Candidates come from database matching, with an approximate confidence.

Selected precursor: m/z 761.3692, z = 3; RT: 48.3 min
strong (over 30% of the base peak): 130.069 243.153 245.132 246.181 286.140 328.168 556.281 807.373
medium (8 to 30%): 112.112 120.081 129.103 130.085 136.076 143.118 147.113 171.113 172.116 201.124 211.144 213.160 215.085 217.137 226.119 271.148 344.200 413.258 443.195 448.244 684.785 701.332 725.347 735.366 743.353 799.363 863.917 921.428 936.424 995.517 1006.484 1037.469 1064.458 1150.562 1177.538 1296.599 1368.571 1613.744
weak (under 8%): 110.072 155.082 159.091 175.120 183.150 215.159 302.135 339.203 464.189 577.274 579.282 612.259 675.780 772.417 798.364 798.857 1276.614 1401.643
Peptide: (+26.02)-IMGLDLPDGGHLTHGYMSDVK
Match probability: 90%
Monoisotopic mass: 2281.0871 Da
Error: -0.6 ppm
Matched intensity: 60%
Cleavages seen: 14 of 20
Organism: Homo sapiens
Neutral mass: 2281.086 Da
Order not shown by the fragments: I1-M2, P7-D8, G9-H11, G15-Y16, S18-D19
Fragment annotation: 110.072 = imm H; 112.112 = a1; 129.103 = y1-H2O; 130.085 = y1-NH3; 136.076 = imm Y; 143.118 = GL-CO internal; 147.113 = y1; 171.113 = GL internal; 183.150 = LP-CO internal; 211.144 = LP internal; 243.153 = a2; 246.181 = y2; 271.148 = b2; 286.140 = GLD internal; 302.135 = SDV internal; 328.168 = b3; 448.244 = y4; 464.189 = PDGGH internal; 556.281 = b5; 577.274 = PDGGHL internal; 579.282 = y5; 701.332 = y13++; 798.364 = y15-H2O++; 798.857 = y15-NH3++; 799.363 = y7; 807.373 = y15++; 863.917 = y16++; 921.428 = y17++; 936.424 = y8; 1006.484 = y19++; 1037.469 = y9; 1150.562 = y10; 1401.643 = y13; 1613.744 = y15

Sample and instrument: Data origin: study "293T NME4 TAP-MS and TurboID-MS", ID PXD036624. Species sampled: Homo sapiens. Recorded for this sample: strain: HEK293T; material: cells; treatment: bait: NME4. Digestion enzyme: trypsin. Recorded with HCD fragmentation (instrument: Q Exactive HF).